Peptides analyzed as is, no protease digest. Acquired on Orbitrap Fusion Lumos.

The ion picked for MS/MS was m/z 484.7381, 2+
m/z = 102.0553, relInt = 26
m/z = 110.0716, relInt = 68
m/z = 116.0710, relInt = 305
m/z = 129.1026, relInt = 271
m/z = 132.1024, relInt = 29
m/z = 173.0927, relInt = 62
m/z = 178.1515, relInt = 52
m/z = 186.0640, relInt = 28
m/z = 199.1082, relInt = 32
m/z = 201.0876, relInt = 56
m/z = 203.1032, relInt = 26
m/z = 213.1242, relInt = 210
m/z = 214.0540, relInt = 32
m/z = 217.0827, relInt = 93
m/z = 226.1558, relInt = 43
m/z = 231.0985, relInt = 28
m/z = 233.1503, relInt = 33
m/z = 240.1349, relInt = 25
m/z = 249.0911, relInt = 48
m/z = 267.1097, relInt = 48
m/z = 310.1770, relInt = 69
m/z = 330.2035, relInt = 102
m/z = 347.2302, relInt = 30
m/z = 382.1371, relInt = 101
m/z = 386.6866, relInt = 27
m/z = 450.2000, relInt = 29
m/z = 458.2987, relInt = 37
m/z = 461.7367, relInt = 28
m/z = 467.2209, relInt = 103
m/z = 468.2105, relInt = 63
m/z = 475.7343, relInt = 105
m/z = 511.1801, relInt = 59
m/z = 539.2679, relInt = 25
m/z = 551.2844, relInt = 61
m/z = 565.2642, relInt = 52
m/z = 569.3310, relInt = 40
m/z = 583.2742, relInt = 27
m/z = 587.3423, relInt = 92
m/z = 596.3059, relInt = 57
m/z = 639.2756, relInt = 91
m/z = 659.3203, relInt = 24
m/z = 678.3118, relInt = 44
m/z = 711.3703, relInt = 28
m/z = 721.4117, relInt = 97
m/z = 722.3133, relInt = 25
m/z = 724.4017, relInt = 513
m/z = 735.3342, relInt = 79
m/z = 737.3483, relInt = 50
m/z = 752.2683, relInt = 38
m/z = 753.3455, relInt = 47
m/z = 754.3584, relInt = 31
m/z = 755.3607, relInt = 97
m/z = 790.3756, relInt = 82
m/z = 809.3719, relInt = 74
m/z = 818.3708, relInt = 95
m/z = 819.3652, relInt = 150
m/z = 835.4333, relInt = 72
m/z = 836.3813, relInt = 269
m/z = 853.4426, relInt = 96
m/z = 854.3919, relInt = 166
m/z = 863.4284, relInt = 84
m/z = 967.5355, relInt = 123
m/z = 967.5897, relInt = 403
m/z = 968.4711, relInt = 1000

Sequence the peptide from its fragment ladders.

The precursor at m/z 484.7381, charge 2+, has a neutral mass of 967.462 Da.

The y ions, taken from the C-terminus, build up from water plus a proton (19.018):
y1 132.1024: +113.0846 = L/I
y2 233.1503: +101.0479 = T
y3 330.2035: +97.0532 = P
y4 458.2987: +128.0952 = K
y5 587.3423: +129.0436 = E
y6 724.4017: +137.0594 = H
y7 853.4426: +129.0409 = E
Difference between MH+ and the last y ion: 115.03 = D

In the b series, reading runs from the N-terminus and begins at a proton (1.007):
b 382.1371: +381.1298 = a stretch that the mass alone does not identify
b 511.1801: +129.0430 = E
b 639.2756: +128.0955 = K
From the last b ion to the whole peptide (MH+, less water): 311.18 = a stretch that the mass alone does not identify

It matches DEHEKPTL, which is 967.461 Da by calculation. Note that the steps do not separate L from I.

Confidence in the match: 99%
Peak identities: 132.10 [y1] | 233.15 [y2] | 330.20 [y3] | 458.30 [y4] | 587.34 [y5] | 724.40 [y6] | 853.44 [y7] | 382.14 [b3] | 511.18 [b4] | 639.28 [b5] | 569.33 [y5-H2O] | 835.43 [y7-H2O] | 819.37 [b7-H2O] | 217.08 [a2] | 475.73 [parent-H2O²⁺] | 968.47 [parent] | 102.06 [imm E] | 110.07 [imm H]